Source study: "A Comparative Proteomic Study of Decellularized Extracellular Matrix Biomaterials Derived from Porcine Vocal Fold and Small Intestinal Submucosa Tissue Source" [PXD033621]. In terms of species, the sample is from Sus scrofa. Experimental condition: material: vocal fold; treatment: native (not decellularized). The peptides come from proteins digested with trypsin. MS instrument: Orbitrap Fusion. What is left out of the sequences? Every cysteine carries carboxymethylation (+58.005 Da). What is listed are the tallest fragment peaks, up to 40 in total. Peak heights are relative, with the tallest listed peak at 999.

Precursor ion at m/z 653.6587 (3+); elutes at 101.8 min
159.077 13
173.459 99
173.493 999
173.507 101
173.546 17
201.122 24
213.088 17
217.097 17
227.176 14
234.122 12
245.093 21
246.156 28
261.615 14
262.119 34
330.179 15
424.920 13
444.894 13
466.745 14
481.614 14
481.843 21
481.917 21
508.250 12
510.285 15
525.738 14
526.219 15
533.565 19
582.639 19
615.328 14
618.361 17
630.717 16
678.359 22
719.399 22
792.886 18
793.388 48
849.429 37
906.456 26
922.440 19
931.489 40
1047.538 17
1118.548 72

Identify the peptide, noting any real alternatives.
* FNLDLTHPVEDGIFDAR 0.99

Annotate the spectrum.
246.156 y2
508.250 y4
678.359 y6
793.388 y7
1118.548 y10
792.886 y14²⁺
849.429 y15²⁺
906.456 y16²⁺
262.119 b2
245.093 b2-NH3
234.122 a2